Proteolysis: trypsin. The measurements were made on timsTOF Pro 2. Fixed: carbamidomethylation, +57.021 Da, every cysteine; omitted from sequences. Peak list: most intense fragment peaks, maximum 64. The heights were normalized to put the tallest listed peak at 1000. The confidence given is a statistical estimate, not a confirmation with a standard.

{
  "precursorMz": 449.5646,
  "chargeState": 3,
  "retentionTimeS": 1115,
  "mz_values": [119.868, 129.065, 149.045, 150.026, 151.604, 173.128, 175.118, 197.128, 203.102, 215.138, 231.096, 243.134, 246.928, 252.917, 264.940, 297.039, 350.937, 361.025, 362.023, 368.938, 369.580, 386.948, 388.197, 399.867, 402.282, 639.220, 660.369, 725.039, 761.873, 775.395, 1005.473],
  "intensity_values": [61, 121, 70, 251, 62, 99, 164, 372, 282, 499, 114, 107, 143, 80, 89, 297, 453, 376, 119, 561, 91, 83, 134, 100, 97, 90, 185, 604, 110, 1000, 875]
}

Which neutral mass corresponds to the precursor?
1345.672 Da, found by subtracting 1.00728 from the m/z and multiplying the difference by 3.

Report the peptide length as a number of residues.
11 residues in total.

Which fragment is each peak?
ion	m/z
y1+ +R	175.118
y3+ +VK	402.282
y5+ +EE	660.369
y6+ +D	775.395
y6++	388.197
y8+ +TE	1005.473
b2+ +EI	243.134
a2+	215.138

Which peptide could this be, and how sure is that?
EIVTEDEEVKR
Match confidence: high, 99%

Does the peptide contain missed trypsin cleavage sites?
1 found, after K10.